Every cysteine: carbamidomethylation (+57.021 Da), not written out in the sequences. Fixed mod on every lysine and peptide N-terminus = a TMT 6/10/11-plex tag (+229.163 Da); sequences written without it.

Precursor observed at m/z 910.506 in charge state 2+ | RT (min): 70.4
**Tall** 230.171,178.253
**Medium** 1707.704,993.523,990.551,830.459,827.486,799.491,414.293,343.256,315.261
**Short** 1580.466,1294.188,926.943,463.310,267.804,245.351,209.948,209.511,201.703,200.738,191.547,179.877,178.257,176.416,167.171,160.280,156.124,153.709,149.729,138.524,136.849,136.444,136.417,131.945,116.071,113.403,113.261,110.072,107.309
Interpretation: LALNGEYHETSK 0.90
Theoretical neutral mass: 1818.9882 Da; Source protein: Ribonucleoside-diphosphate reductase (Dhaf_0267, B8G0R6); Location: 310-321; Organism: Desulfitobacterium hafniense; Observed mass: 1818.997 Da; Stretches of unproven order: L3-E6, H8-T10, S11-K12
What each peak is: imm(H) at 110.072, cleaved tag at 230.171, a1 at 315.261, b1 at 343.256, b2 at 414.293, y2 at 463.310, a6 at 799.491, b6 at 827.486, y5 at 830.459, b7 at 990.551, y6 at 993.523

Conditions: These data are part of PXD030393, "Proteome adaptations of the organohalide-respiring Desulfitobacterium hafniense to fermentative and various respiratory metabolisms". organism=Desulfitobacterium hafniense DCB-2. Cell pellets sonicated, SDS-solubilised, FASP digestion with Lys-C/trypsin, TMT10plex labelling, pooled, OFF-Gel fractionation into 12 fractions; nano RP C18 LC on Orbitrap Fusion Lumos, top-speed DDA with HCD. Experimental condition: strain: DCB-2; material: cells; extract: OFF-Gel peptide fraction; fraction: 05. For digestion, trypsin was used. Mass spectrometer: Orbitrap Fusion Lumos. Fragmentation method: HCD.